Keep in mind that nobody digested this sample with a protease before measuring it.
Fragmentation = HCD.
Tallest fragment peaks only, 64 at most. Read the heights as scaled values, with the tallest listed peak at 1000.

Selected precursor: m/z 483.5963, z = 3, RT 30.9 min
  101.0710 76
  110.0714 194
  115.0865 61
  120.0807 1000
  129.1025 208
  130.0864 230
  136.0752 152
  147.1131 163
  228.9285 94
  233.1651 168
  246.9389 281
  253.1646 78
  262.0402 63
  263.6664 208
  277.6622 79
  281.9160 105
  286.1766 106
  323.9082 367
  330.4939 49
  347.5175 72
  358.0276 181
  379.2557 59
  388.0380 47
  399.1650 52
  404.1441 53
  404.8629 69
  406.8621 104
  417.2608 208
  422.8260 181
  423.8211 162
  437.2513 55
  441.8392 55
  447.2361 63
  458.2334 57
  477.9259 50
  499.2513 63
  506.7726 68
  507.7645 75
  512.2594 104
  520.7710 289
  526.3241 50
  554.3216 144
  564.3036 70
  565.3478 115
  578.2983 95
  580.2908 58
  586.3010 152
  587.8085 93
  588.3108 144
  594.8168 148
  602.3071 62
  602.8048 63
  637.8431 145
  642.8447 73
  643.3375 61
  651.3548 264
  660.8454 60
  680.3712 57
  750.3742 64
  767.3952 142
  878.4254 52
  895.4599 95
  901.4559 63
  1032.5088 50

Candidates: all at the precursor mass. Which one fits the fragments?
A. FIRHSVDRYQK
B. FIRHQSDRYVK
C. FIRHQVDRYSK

It's B: FIRHQSDRYVK. Matches among the b and y ions: 9 for A, 13 for B and 9 for C.

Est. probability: 99%
Peak assignments:
mz,ion
147.1131,y1
565.3478,y4
680.3712,y5
767.3952,y6
895.4599,y7
1032.5088,y8
594.8168,y9^2+
651.3548,y10^2+
417.2608,b3
554.3216,b4
277.6622,b4^2+
520.7710,b8^2+
602.3071,b9^2+
129.1025,y1-18
130.0864,y1-17
750.3742,y6-17
878.4254,y7-17
507.7645,y8-18^2+
586.3010,y9-17^2+
512.2594,b8-17^2+
642.8447,b10-18^2+
643.3375,b10-17^2+
233.1651,a2
526.3241,a4
477.9259,p-17^3+
101.0710,imm Q
110.0714,imm H
120.0807,imm F
136.0752,imm Y
602.8048,b9^2+ iso1